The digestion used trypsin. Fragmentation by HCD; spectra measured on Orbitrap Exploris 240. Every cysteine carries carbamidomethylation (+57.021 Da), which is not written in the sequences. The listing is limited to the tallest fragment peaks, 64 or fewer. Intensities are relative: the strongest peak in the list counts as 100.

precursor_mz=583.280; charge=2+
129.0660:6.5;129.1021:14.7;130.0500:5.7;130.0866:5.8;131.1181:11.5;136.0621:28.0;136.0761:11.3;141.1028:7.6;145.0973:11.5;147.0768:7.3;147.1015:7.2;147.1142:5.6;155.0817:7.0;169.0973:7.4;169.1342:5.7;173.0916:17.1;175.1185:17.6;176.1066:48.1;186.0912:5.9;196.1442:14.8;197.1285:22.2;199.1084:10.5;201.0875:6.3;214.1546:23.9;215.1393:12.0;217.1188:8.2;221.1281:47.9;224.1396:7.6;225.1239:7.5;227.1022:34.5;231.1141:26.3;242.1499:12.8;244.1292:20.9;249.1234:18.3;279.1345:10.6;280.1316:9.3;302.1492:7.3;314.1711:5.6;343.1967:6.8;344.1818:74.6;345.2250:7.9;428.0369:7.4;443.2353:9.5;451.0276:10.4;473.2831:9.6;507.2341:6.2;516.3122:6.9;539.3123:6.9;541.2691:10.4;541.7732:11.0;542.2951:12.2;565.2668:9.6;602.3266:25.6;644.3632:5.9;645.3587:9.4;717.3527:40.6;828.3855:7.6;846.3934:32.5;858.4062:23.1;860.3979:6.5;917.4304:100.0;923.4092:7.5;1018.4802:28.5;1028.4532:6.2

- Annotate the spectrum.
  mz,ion
917.4304,y8
221.1281,a2
717.3527,y6
846.3934,y7
1018.4802,y9
231.1141,b2-H2O
602.3266,y5
249.1234,b2
175.1185,y1
473.2831,y4
345.2250,y3
828.3855,y7-H2O
302.1492,b3-H2O

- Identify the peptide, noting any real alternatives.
  FTAEDEQGLR (confidence 99%)